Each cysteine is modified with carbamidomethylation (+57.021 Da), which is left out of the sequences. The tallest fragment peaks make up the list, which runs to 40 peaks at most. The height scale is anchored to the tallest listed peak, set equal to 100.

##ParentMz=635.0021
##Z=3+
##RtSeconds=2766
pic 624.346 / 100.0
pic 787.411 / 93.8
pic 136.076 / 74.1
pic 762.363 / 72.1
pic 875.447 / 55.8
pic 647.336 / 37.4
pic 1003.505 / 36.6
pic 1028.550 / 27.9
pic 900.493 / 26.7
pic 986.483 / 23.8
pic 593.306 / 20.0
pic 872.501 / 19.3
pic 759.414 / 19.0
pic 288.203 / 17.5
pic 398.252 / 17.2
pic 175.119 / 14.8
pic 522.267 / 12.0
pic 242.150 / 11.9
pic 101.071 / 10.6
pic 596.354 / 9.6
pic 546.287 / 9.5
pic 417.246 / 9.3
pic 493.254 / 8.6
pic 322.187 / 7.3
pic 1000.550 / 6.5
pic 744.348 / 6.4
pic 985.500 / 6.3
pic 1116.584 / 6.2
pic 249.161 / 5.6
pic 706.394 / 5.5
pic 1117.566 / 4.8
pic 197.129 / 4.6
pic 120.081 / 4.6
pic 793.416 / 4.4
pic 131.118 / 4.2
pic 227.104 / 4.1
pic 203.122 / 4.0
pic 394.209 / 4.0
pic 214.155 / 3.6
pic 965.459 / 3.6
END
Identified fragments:
- 175.12: y1
- 288.20: y2
- 417.25: y3
- 546.29: y4
- 647.34: y5
- 762.36: y6
- 875.45: y7
- 1003.51: y8
- 1116.58: y9
- 398.25: b4
- 624.35: b6
- 787.41: b7
- 394.21: b7^2
- 900.49: b8
- 1028.55: b9
- 744.35: y6-H2O
- 985.50: y8-H2O
- 986.48: y8-NH3
- 493.25: y8-H2O^2
- 596.35: a6
- 759.41: a7
- 872.50: a8
- 214.16: internal-LQ-CO
- 227.10: internal-PE
- 242.15: internal-LQ
- 101.07: imm. Q
- 136.08: imm. Y
Best candidate: RAVAPEYLQIDTEELR
Assignment confidence: firm
Other candidates: none in contention
PTMs: none
Calculated monoisotopic mass: 1901.9847 Da
Mass error: -0.1 ppm
Order taken from the database: R1-A4, P5-E6

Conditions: Protease: trypsin. The instrument in this experiment was Q Exactive; ions were fragmented by HCD.